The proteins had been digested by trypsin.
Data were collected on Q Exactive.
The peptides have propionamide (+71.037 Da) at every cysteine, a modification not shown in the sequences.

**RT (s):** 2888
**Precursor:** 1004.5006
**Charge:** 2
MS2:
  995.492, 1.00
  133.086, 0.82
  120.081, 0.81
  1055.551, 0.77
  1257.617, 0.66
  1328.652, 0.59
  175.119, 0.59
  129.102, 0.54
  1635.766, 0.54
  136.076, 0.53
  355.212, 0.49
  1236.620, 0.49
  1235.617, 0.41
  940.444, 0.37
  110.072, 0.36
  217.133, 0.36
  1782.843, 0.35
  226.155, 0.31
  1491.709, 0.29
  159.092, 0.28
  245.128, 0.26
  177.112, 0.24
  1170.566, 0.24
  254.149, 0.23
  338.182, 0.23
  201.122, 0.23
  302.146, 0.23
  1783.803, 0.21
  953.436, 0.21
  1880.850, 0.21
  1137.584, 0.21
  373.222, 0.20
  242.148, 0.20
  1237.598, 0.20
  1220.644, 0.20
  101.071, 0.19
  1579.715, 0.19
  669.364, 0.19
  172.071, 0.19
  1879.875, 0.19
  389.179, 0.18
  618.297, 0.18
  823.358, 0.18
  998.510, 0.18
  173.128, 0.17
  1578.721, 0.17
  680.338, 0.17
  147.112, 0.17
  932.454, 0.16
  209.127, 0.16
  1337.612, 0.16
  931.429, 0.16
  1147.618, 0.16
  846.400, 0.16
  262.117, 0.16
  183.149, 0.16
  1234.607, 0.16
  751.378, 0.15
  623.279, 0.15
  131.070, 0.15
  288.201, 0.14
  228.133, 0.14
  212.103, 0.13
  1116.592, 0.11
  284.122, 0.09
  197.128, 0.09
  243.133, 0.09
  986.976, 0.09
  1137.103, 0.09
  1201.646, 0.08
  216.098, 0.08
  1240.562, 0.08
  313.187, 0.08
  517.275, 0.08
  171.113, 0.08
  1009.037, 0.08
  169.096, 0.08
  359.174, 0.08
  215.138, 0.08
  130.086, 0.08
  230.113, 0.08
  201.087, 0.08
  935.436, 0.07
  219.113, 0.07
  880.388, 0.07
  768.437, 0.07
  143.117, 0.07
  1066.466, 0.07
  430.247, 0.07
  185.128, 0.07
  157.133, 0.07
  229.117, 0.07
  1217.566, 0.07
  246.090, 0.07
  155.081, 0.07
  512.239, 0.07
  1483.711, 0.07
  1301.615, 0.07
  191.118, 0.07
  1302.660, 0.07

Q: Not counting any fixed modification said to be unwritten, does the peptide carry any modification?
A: The answer is no.

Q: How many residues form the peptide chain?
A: 18 amino acid residues.

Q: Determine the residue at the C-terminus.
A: Arginine, R.

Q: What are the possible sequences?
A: KPFGSYASDGTEVFSFLR
Est. probability: 0.99

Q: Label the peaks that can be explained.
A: 175.119 -> y(1) +R | 288.201 -> y(2) +L | 669.364 -> y(5) +FSF | 768.437 -> y(6) +V | 1055.551 -> y(9) +GTE | 1170.566 -> y(10) +D | 1257.617 -> y(11) +S | 1328.652 -> y(12) +A | 1491.709 -> y(13) +Y | 1578.721 -> y(14) +S | 1635.766 -> y(15) +G | 1782.843 -> y(16) +F | 1879.875 -> y(17) +P | 940.444 -> y(17)++ | 226.155 -> b(2) +KP | 373.222 -> b(3) +F | 430.247 -> b(4) +G | 517.275 -> b(5) +S | 680.338 -> b(6) +Y | 751.378 -> b(7) +A | 953.436 -> b(9) +SD | 1240.562 -> b(12) +GTE | 931.429 -> y(17)-H2O++ | 209.127 -> b(2)-NH3 | 355.212 -> b(3)-H2O | 935.436 -> b(9)-H2O | 995.492 -> prec-H2O++ | 201.122 -> int. EV-CO | 217.133 -> int. PF-CO | 229.117 -> int. EV | 245.128 -> int. PF | 389.179 -> int. PFGS | 623.279 -> int. PFGSYA | 120.081 -> imm. F | 136.076 -> imm. Y | 1579.715 -> y(14) M+1

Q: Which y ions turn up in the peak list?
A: y1, y2, y5, y6, y9, y10, y11, y12, y13, y14, y15, y16 and y17.

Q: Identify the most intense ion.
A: It is prec-H2O++ at m/z 995.492: the whole peptide after loss of water.

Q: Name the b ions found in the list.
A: b2, b3, b4, b5, b6, b7, b9 and b12.